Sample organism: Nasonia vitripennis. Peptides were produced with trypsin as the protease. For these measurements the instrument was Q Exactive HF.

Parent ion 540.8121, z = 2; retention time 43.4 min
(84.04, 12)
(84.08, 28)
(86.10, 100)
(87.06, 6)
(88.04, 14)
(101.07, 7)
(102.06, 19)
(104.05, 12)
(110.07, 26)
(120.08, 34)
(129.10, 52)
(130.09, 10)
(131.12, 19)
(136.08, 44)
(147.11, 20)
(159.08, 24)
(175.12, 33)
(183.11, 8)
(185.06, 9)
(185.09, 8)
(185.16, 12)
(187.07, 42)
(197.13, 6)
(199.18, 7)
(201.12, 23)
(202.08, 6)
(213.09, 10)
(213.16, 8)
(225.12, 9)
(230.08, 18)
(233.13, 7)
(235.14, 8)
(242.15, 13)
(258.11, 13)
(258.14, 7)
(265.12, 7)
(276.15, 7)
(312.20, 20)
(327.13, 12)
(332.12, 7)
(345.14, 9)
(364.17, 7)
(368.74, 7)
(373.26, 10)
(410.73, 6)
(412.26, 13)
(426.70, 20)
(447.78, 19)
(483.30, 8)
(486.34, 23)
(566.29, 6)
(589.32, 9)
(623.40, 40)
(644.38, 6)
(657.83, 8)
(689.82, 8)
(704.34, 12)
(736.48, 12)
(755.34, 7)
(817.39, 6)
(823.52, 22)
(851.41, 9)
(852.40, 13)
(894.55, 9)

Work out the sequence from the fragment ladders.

The precursor at m/z 540.8121 with charge 2+ has a neutral mass of 1079.610 Da.

y ions, from the C-terminus, starting at water plus a proton (19.018):
y1 175.12: +156.10 = R
y3 373.26: +198.14 = tentatively V + V
y4 486.34: +113.08 = L/I
y5 623.40: +137.06 = H
y6 736.48: +113.08 = L/I
y7 823.52: +87.04 = S
y8 894.55: +71.03 = A
Spacing between the final y ion and MH+: 186.07 = a mass that would fit W, or A + D, or E + G

We read the b series from the N-terminus, starting from a proton (1.007):
b 187.07: +186.06 = a mass that would fit W, or A + D, or E + G
b 258.11: +71.04 = A
b 345.14: +87.03 = S

Combined: <186.06>ASLHL<198.14>R. These steps give only the mass of each gap. L stands for leucine or isoleucine, which have the same mass.

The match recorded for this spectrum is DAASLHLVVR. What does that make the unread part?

The gap of 186.06 is DA, calculated 186.064.
The gap of 198.14 is VV, calculated 198.137.
Peptide mass: 1079.609 Da (calculated).

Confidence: confident
Fragment annotation:
86.10,imm L/I
187.07,b2
623.40,y5
175.12,y1
110.07,imm H
159.08,a2
201.12,internal-SL
486.34,y4
823.52,y7
312.20,y5^2+
447.78,y8^2+
88.04,a1
412.26,y7^2+
258.11,b3
327.13,b4-18
185.16,internal-LV-28
736.48,y6
373.26,y3
894.55,y8
345.14,b4
483.30,y9^2+
183.11,internal-SL-18
213.16,internal-LV
368.74,y6^2+